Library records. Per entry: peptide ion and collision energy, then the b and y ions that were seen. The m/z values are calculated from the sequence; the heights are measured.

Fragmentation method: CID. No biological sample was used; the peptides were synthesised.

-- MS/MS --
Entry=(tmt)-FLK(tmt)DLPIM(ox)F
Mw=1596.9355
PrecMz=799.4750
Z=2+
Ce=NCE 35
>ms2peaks
313.122/10 "y2"
377.239/4 "b1"
426.206/2 "y3"
481.807/78 "b4²⁺"
490.323/6 "b2"
523.258/28 "y4"
538.349/50 "b5²⁺"
554.817/4 "y7²⁺"
586.876/18 "b6²⁺"
611.359/46 "y8²⁺"
636.343/36 "y5"
643.418/81 "b7²⁺"
716.936/100 "b8²⁺"
751.370/4 "y6"
847.581/4 "b3"
962.608/66 "b4"
1075.692/54 "b5"
1108.627/3 "y7"
1221.711/5 "y8"
1285.828/9 "b7"

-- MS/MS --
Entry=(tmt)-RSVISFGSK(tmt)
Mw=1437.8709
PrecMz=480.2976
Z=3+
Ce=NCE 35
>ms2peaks
188.642/1 "y1²⁺"
193.639/4 "b1²⁺"
232.158/2 "y2²⁺"
237.155/9 "b2²⁺"
286.690/9 "b3²⁺"
334.202/3 "y4²⁺"
343.232/12 "b4²⁺"
376.276/23 "y1"
377.718/13 "y5²⁺"
386.271/2 "b1"
386.748/33 "b5²⁺"
460.282/32 "b6²⁺"
463.308/38 "y2"
473.303/3 "b2"
488.793/14 "b7²⁺"
520.329/100 "y3"
527.311/2 "y8²⁺"
532.309/10 "b8²⁺"
572.372/9 "b3"
667.398/24 "y4"
685.456/10 "b4"
754.430/30 "y5"
772.488/9 "b5"
867.514/2 "y6"
919.556/2 "b6"
966.582/3 "y7"
976.578/1 "b7"

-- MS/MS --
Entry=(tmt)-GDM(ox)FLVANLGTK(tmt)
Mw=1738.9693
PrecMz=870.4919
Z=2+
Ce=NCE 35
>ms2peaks
287.192/4 "b1"
376.276/27 "y1"
402.219/81 "b2"
477.323/14 "y2"
534.345/61 "y3"
549.254/6 "b3"
647.429/36 "y4"
696.322/13 "b4"
761.472/54 "y5"
809.406/37 "b5"
832.509/100 "y6"
908.475/43 "b6"
931.577/49 "y7"
979.512/25 "b7"
1044.661/27 "y8"
1093.555/19 "b8"
1191.730/17 "y9"
1206.639/25 "b9"
1263.661/10 "b10"
1338.765/36 "y10"
1364.708/10 "b11"
1453.792/4 "y11"

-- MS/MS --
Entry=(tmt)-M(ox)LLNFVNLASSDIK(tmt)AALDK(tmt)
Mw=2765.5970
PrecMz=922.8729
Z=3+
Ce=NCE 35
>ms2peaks
376.276/50 "y1"
377.206/10 "b1"
603.374/10 "b3"
604.387/10 "y3"
608.905/80 "y7²⁺"
746.461/10 "y5"
753.451/20 "y10²⁺"
788.969/20 "y11²⁺"
1046.597/10 "b15²⁺"
1082.116/30 "b16²⁺"
1082.623/10 "y16²⁺"
1139.165/20 "y17²⁺"
1195.707/10 "y18²⁺"
1196.172/100 "b18²⁺"
1261.718/10 "b9"
1550.809/10 "b12"

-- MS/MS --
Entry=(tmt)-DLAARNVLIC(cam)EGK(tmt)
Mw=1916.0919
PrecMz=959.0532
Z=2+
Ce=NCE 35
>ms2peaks
345.197/2 "b1"
376.276/7 "y1"
433.297/10 "y2"
458.281/1 "b2"
474.773/1 "y6²⁺"
529.318/2 "b3"
541.830/1 "b8²⁺"
562.340/3 "y3"
600.355/1 "b4"
659.379/2 "y9²⁺"
722.370/16 "y4"
730.416/4 "y11²⁺"
742.908/3 "b11²⁺"
756.457/5 "b5"
771.419/6 "b12²⁺"
786.958/100 "y12²⁺"
835.455/12 "y5"
870.500/4 "b6"
948.539/4 "y6"
969.568/1 "b7"
1047.607/3 "y7"
1082.652/4 "b8"
1161.650/5 "y8"
1195.736/8 "b9"
1388.788/1 "y10"
1484.809/8 "b11"
1541.831/3 "b12"
1572.909/2 "y12"

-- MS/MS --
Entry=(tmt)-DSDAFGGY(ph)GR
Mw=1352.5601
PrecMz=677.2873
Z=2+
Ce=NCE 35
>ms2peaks
345.197/23 "b1"
404.163/2 "y7²⁺"
432.229/5 "b2"
475.170/4 "y3"
532.192/5 "y4"
547.256/100 "b3"
589.213/19 "y5"
618.293/15 "b4"
736.281/12 "y6"
765.362/19 "b5"
807.319/92 "y7"
822.383/8 "b6"
879.405/7 "b7"
922.345/5 "y8"
1009.378/26 "y9"
1122.434/6 "b8"
1179.456/6 "b9"

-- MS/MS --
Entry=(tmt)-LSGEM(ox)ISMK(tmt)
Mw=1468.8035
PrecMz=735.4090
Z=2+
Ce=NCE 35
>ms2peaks
376.276/100 "y1"
594.348/100 "y3"
616.350/100 "b4"
707.432/100 "y4"
1127.564/100 "y8"

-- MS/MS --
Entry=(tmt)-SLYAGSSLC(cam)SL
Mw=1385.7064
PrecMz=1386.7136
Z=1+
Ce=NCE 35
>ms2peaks
430.286/15 "b2"
593.350/58 "b3"
664.387/62 "b4"
721.408/35 "b5"
723.334/1 "y7"
794.371/5 "y8"
808.440/53 "b6"
895.472/69 "b7"
957.435/8 "y9"
1008.556/62 "b8"
1070.519/5 "y10"
1168.587/100 "b9"
1255.619/67 "b10"

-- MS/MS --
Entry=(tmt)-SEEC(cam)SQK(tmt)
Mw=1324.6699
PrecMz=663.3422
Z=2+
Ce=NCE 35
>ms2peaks
317.202/19 "b1"
376.276/65 "y1"
446.245/67 "b2"
504.334/33 "y2"
505.245/13 "y6²⁺"
575.287/81 "b3"
591.366/69 "y3"
735.318/42 "b4"
751.397/100 "y4"
822.350/28 "b5"
880.440/78 "y5"
950.409/43 "b6"
1009.482/43 "y6"

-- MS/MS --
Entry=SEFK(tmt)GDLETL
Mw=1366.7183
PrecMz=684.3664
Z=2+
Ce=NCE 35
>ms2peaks
217.082/1 "b2"
233.150/8 "y2"
362.192/3 "y3"
364.150/2 "b3"
447.232/4 "b6²⁺"
475.276/3 "y4"
502.795/3 "y7²⁺"
503.774/5 "b7²⁺"
568.295/43 "b8²⁺"
576.329/14 "y8²⁺"
590.303/1 "y5"
618.819/100 "b9²⁺"
640.850/6 "y9²⁺"
647.325/7 "y6"
721.408/16 "b4"
778.430/3 "b5"
893.457/17 "b6"
1004.583/7 "y7"
1006.541/26 "b7"
1135.583/31 "b8"
1151.651/1 "y8"

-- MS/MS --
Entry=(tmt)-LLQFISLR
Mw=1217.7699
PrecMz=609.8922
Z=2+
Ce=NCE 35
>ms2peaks
175.119/11 "y1"
288.203/6 "y2"
343.254/65 "b1"
375.235/12 "y3"
456.338/42 "b2"
488.319/13 "y4"
584.397/66 "b3"
635.388/27 "y5"
731.465/76 "b4"
763.446/53 "y6"
844.549/75 "b5"
876.530/100 "y7"
931.581/54 "b6"
1044.666/20 "b7"

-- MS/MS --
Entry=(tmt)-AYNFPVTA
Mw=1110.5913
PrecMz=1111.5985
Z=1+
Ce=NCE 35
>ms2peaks
387.224/2 "y4"
464.271/13 "b2"
534.292/2 "y5"
578.314/51 "b3"
725.382/100 "b4"
811.398/1 "y7"
822.435/8 "b5"
921.503/37 "b6"
1022.551/39 "b7"

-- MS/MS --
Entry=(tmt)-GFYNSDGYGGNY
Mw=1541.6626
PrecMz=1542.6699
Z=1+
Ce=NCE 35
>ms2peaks
434.260/1 "b2"
597.323/6 "b3"
711.366/14 "b4"
798.398/8 "b5"
913.425/100 "b6"
970.447/12 "b7"
1133.510/30 "b8"
1190.532/16 "b9"
1247.553/12 "b10"
1361.596/30 "b11"

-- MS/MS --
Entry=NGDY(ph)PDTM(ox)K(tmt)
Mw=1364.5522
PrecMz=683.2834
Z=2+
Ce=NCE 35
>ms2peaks
287.099/2 "b3"
376.276/18 "y1"
418.723/24 "y5²⁺"
523.311/13 "y2"
530.128/45 "b4"
540.238/18 "y6²⁺"
597.751/11 "y7²⁺"
624.359/16 "y3"
626.262/11 "y8²⁺"
627.181/6 "b5"
739.386/4 "y4"
742.208/6 "b6"
836.439/100 "y5"
843.256/2 "b7"
990.291/3 "b8"
1079.468/6 "y6"